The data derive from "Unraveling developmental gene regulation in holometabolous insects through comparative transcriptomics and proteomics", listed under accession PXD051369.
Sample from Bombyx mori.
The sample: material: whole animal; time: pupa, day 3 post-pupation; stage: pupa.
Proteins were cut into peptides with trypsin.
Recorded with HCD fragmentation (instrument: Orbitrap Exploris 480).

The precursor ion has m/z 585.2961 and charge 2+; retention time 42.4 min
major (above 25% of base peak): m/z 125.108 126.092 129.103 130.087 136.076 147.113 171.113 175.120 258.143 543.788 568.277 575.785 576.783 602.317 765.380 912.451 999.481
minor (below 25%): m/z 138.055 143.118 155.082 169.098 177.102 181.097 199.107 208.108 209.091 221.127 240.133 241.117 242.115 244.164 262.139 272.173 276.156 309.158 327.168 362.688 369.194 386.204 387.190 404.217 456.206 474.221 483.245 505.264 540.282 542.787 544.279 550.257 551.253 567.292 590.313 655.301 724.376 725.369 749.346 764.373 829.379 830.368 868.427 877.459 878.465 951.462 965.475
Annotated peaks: y1-18 129.103, y1-17 130.087, imm(Y) 136.076, a1 143.118, y1 147.113, b1 171.113, PT-18 internal 181.097, PT internal 199.107, b2-18 240.133, b2-17 241.117, b2 258.143, y2 276.156, PTQ-18 internal 309.158, PTQ internal 327.168, y3-18 386.204, y3-17 387.190, y3 404.217, y4 505.264, a4 540.282, b4-17 551.253, b4 568.277, prec-17(2+) 576.783, y5 602.317, b6-17 749.346, y6 765.380, y7 912.451, y8 999.481
Best candidate: (ac)-KSFYPTQEK (90%)
Elemental formula: C54H80N12O17; Precursor mass error: +1.0 ppm; Share of listed intensity explained: 58%; Cleavages seen: 8 of 8; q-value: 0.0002; Order taken from the database: none